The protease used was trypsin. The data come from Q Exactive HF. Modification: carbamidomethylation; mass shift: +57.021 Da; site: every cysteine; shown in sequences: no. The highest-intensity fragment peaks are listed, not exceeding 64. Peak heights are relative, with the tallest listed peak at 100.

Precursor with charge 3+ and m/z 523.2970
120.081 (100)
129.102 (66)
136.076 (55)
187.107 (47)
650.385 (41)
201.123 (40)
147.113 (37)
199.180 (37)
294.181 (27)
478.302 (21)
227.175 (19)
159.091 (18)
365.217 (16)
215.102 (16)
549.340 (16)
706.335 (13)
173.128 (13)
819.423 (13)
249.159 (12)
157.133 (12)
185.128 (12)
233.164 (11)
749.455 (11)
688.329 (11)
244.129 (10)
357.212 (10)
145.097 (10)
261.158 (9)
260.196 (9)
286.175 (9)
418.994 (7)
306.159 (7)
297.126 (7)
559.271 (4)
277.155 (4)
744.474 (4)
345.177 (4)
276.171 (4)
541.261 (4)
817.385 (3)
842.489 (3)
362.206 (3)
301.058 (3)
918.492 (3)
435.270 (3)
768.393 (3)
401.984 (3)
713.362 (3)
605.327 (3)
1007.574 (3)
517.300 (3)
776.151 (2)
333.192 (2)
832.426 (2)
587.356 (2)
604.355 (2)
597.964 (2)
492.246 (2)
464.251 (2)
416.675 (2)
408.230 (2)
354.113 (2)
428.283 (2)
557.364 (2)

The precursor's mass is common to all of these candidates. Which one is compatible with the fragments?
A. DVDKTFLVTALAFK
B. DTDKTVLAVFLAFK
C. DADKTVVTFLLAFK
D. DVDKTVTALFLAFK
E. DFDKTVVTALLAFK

A fits best.

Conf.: 99%
Labelled peaks: 120.081 is immonium F | 129.102 is y(1)-H2O | 187.107 is a(2) | 650.385 is y(6) | 201.123 is VT internal | 147.113 is y(1) | 294.181 is y(2) | 478.302 is y(4) | 365.217 is y(3) | 215.102 is b(2) | 549.340 is y(5) | 706.335 is b(6) | 173.128 is VT-CO internal | 819.423 is b(7) | 157.133 is AL-CO internal | 185.128 is AL internal | 233.164 is FL-CO internal | 749.455 is y(7) | 688.329 is b(6)-H2O | 244.129 is DK internal | 357.212 is TALA internal | 261.158 is FL internal | 286.175 is TAL internal | 559.271 is b(5) | 277.155 is y(2)-NH3 | 345.177 is DKT internal | 276.171 is y(2)-H2O | 541.261 is b(5)-H2O | 362.206 is TFL internal | 918.492 is b(8) | 492.246 is DKTF internal